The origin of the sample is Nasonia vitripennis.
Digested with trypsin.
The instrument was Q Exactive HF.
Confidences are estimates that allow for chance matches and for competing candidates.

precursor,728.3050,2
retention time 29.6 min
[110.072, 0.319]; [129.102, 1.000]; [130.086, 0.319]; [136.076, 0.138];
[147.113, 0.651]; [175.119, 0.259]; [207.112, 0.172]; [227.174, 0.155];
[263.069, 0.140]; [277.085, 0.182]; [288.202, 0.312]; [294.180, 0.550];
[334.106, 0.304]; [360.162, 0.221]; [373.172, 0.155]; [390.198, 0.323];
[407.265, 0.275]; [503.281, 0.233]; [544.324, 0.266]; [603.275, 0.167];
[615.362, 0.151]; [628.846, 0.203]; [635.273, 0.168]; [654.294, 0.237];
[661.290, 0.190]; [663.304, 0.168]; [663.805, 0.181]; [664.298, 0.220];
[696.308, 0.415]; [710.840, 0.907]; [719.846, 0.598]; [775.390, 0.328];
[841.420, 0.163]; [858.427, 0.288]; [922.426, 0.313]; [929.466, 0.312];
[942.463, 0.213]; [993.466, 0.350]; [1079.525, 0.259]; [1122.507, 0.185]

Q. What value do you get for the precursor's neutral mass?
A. Computed: 1454.595 Da. Method: (m/z − 1.00728) × 2.

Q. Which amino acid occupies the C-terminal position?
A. K = lysine.

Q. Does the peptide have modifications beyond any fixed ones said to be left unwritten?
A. Yes. Modification list: oxidation on M3, oxidation on M6 and carbamidomethylation on C7.

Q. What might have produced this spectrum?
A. ADM(+15.99)EAM(+15.99)C(+57.02)AHLFK
Reliability: 99%

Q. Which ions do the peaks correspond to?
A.
* 110.072 = Imm-H
* 129.102 = y(1)-H2O
* 130.086 = y(1)-NH3
* 147.113 = y(1)
* 294.180 = y(2)
* 334.106 = b(3)
* 407.265 = y(3)
* 544.324 = y(4)
* 603.275 = y(10)-CH4SO 2+
* 615.362 = y(5)
* 635.273 = y(10) 2+
* 696.308 = precursor-CH4SO 2+
* 775.390 = y(6)
* 858.427 = y(7)-CH4SO
* 922.426 = y(7)
* 929.466 = y(8)-CH4SO
* 993.466 = y(8)
* 1122.507 = y(9)

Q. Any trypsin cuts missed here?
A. None were missed.

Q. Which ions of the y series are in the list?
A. y1, y2, y3, y4, y5, y6, y7, y8, y9 and y10.

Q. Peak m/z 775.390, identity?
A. The ion y(6) accounts for m/z 775.390: the last 6 residues (CAHLFK), charge 1+.

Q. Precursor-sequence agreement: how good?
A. theoretical_mz=728.3069; error=-2.6 ppm.